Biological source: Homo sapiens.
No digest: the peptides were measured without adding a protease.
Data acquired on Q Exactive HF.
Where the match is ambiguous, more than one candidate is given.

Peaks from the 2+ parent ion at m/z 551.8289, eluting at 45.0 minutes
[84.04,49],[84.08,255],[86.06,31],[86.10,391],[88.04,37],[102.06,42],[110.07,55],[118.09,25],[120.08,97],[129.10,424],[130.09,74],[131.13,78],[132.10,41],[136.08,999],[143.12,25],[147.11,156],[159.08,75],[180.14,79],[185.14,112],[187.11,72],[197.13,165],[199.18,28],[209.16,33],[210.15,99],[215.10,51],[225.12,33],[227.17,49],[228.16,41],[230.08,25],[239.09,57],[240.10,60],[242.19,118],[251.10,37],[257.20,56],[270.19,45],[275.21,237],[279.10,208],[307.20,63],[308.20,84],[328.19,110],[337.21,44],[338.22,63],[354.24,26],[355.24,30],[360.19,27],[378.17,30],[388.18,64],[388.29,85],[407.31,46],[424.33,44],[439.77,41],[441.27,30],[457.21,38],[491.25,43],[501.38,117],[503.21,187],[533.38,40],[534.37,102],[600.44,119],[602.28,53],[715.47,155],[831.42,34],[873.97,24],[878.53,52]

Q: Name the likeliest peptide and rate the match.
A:
  (-17.03)-QLYDVLIKK [99%]

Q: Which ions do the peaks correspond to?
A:
84.04 a1
84.08 immonium K-NH3
86.10 immonium L/I
88.04 immonium D
129.10 y1-H2O
130.09 y1-NH3
136.08 immonium Y
147.11 y1
187.11 internal DV-CO
197.13 a2
199.18 internal LI-CO
215.10 internal DV
225.12 b2
227.17 internal LI
242.19 internal IK
251.10 internal YD-CO
257.20 y2-H2O
275.21 y2
279.10 internal YD
328.19 internal DVL
360.19 a3
378.17 internal YDV
388.18 b3
388.29 y3
439.77 y7++
441.27 internal DVLI
491.25 internal LYDV
501.38 y4
503.21 b4
600.44 y5
602.28 b5
715.47 y6
878.53 y7

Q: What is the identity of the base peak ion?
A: m/z: 136.08 | Ion: immonium Y | Description: the immonium ion of tyrosine

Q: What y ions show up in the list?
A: y1, y2, y3, y4, y5, y6 and y7.

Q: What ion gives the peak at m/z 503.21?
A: m/z 503.21 is due to b4, that is, the first 4 residues (QLYD), charge 1+.